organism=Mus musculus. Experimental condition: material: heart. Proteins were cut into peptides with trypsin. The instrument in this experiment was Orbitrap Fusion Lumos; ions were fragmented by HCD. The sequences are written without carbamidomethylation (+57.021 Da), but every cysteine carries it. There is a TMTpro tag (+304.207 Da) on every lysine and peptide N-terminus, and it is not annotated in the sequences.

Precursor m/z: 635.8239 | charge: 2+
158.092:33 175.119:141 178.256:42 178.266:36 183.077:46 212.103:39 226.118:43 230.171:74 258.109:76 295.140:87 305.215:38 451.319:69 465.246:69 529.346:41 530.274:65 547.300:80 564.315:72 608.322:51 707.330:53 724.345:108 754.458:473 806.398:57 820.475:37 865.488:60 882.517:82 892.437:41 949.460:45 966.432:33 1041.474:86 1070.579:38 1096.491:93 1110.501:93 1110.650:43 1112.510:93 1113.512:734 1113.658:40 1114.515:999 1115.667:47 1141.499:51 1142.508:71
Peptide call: CVCPAGFR
Probability: 99%
Molecular formula: C48[13C]7H88N14[15N]2O14S2; Monoisotopic mass: 1269.6283 Da; Explained intensity: 18%; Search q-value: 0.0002; Protein match: Latent-transforming growth factor beta-binding protein 4 (Ltbp4, Q8K4G1); Measured neutral mass: 1269.633 Da; Order not fixed by the main ion series: P4-A5
Peaks accounted for: 158.092 is y1-NH3 | 175.119 is y1 | 305.215 is tag ion | 465.246 is b1 | 530.274 is y5-NH3 | 547.300 is y5 | 564.315 is b2 | 707.330 is y6 | 724.345 is b3 | 806.398 is y7 | 892.437 is b5 | 949.460 is b6